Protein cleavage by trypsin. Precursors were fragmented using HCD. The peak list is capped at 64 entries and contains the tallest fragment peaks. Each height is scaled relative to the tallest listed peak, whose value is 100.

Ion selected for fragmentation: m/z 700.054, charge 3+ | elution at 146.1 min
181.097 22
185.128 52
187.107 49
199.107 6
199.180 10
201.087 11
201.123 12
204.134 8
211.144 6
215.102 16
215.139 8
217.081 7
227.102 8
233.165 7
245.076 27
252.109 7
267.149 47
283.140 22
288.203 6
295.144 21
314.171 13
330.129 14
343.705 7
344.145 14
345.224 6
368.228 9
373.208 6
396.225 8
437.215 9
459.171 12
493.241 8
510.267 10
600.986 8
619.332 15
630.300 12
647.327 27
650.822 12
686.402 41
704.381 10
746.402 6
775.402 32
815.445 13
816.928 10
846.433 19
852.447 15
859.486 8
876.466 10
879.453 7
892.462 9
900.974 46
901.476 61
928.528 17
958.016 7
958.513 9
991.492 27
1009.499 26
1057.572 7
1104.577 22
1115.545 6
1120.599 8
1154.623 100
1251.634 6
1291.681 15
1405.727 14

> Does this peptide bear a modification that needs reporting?
The answer is no.

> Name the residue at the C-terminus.
Arginine, i.e. R.

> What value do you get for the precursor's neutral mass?
2097.140 Da = 3 × (m/z − 1.00728).

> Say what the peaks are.
y3 = 345.224 | y6 = 686.402 | y6++ = 343.705 | y7 = 815.445 | y8 = 928.528 | y9 = 1057.572 | y10 = 1154.623 | y11 = 1291.681 | y12 = 1405.727 | y14++ = 816.928 | y15++ = 852.447 | y16++ = 900.974 | y16+++ = 600.986 | b2 = 185.128 | y16-NH3++ = 892.462 | b14-H2O++ = 746.402 | PAN internal = 283.140 | IPAN internal = 396.225 | PANIN internal = 510.267 | PANINH internal = 647.327 | y16++ isotope = 901.476

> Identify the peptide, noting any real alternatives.
AIIPANINHPEIEPMIIGR
Chance of being right: 0.99
Likely interfering peptide: FFIDTASLDEIK (2+), giving b2 = 295.144 | y6 = 704.381 | y8 = 876.466 | y9 = 991.492 | y10 = 1104.577